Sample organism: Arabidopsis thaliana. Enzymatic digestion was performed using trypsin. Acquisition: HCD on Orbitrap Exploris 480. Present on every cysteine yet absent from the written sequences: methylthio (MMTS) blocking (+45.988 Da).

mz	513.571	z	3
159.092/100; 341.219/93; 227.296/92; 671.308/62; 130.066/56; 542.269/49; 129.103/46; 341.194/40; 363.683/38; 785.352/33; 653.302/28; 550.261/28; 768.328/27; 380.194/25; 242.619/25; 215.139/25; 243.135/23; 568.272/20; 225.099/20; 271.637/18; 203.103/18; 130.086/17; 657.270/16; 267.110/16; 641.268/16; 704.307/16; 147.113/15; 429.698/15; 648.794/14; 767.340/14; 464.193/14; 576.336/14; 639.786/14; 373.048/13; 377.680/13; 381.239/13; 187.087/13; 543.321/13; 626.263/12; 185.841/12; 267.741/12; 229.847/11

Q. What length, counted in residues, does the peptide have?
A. 13 residues long.

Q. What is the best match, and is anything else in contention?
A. IEHSTWNESNHGK
How sure: high, 99%
Alternatives: none found

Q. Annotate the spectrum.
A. 129.103 (y1-18); 130.086 (y1-17); 147.113 (y1); 159.092 (imm. W); 215.139 (a2); 225.099 (HS internal); 243.135 (b2); 267.110 (EH internal); 271.637 (y5(2+)); 341.194 (y3); 377.680 (b6(2+)); 380.194 (b3); 542.269 (y5); 550.261 (b5-18); 568.272 (b5); 639.786 (y11-18(2+)); 648.794 (y11(2+)); 653.302 (y6-18); 671.308 (y6); 704.307 (y12-18(2+)); 767.340 (y7-18); 768.328 (y7-17); 785.352 (y7)

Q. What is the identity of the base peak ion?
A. m/z 159.092 is imm. W: the immonium ion of tryptophan.

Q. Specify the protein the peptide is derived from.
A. Methylcrotonoyl-CoA carboxylase subunit alpha, mitochondrial (MCCA, Q42523), residues 517 to 529; it is shared, with other genes numbering 2.